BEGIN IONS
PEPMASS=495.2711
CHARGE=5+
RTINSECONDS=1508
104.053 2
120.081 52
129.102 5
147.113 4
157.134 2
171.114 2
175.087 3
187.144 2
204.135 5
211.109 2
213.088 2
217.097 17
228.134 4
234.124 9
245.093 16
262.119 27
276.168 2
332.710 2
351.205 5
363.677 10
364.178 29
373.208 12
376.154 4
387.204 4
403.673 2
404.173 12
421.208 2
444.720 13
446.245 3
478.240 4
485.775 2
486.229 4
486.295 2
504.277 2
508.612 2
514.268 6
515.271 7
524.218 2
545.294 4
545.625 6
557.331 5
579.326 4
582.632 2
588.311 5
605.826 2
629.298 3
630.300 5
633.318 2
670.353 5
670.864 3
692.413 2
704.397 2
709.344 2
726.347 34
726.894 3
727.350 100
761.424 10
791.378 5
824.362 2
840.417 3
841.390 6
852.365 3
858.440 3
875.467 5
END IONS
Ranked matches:
#1 KHEIAIEQAIENHEIRVEVSK (0.90)
Calculated monoisotopic mass: 2471.3132 Da | Matched intensity: 5% | Backbone bonds with an ion: 7 of 20 | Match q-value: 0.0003 | From protein: Aspartokinase (lysC, Q6LYH4) | Position in protein: 75-95 | Species: Methanococcus maripaludis
Assigned peaks: 129.102 [y1-H2O] | 147.113 [y1] | 508.612 [y13(3+)] | 579.326 [b5] | 605.826 [y10(2+)] | 670.353 [y11(2+)] | 692.413 [b6] | 726.894 [y12(2+)]
Probable second peptide in the scan: LNGFAIPEK [z=2] - 228.134 [b2] | 373.208 [y3] | 486.295 [y4] | 557.331 [y5] | 704.397 [y6] | 761.424 [y7] | 875.467 [y8]

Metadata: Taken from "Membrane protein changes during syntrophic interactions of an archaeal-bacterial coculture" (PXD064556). The study's record names Nitratidesulfovibrio vulgaris str. Hildenborough and Methanococcus maripaludis S2. Sample details: treatment: monoculture; material: whole cells; medium: CCMA medium, anaerobic, 37 °C; time: stationary phase. The peptides come from proteins digested with trypsin. Fragmentation: HCD; instrument: Orbitrap Exploris 480.